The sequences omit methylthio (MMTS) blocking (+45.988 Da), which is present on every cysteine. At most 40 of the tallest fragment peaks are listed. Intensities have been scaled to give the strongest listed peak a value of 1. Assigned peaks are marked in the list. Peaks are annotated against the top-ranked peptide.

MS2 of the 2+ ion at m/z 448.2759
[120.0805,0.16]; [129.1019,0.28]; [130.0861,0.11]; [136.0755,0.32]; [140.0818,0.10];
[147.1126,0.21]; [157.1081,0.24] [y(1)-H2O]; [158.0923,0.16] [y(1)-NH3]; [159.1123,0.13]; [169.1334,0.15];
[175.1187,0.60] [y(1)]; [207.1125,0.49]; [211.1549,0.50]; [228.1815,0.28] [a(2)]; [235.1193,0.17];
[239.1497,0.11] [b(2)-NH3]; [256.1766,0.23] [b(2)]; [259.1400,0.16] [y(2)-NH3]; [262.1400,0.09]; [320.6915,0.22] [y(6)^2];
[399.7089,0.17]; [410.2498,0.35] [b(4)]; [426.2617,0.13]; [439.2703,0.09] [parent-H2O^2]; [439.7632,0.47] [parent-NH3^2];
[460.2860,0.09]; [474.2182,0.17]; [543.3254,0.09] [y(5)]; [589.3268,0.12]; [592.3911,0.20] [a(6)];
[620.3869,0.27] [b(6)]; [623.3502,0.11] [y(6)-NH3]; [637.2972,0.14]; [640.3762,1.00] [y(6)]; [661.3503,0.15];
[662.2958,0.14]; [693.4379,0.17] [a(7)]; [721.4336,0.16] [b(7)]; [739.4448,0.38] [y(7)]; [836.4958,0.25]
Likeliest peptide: RVPGPLTR
Confidence in the match: 99%
Competing matches: none found
Elemental formula: C39H70N14O10 | Calculated monoisotopic mass: 894.5399 Da | Precursor mass error: -3.0 ppm | Share of listed intensity explained: 56% | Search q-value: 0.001 | Precursor neutral mass: 894.537 Da

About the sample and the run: The sample is from Marchantia polymorpha. The protease used was trypsin. Fragmentation by HCD; spectra measured on Orbitrap Exploris 480.